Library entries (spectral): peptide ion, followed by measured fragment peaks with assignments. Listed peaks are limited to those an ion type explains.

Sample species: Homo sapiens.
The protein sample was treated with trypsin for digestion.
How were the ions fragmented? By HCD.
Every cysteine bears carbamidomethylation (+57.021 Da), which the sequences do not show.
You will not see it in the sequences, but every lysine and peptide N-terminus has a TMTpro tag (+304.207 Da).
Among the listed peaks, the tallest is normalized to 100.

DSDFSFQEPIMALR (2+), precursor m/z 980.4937
120.081[31%] immonium F
175.119[73%] y1
183.149[22%] int PI-CO
211.144[19%] int PI
305.215[31%] intact tag
413.221[17%] int PIMA
420.241[33%] b1
622.299[44%] b3
700.415[100%] y6
769.366[22%] b4
829.459[14%] y7
838.389[13%] b5-H2O
856.397[23%] b5
957.515[14%] y8
1003.467[15%] b6
1104.588[14%] y9
1131.523[17%] b7
1191.616[18%] y10
1260.569[28%] b8
1338.683[80%] y11
1540.744[56%] y13
ID confidence: 0.99

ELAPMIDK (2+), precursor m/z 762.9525
305.215[40%] intact tag
406.262[15%] a1
434.258[75%] b1
451.321[77%] y1
457.210[8%] int PMID
519.347[14%] a2
547.341[77%] b2
566.347[30%] y2
590.386[15%] a3
618.379[100%] b3
679.432[19%] y3
846.472[18%] b5
907.524[92%] y5
959.558[12%] b6
978.560[25%] y6
1074.584[18%] b7
1091.644[15%] y7
ID confidence: 0.99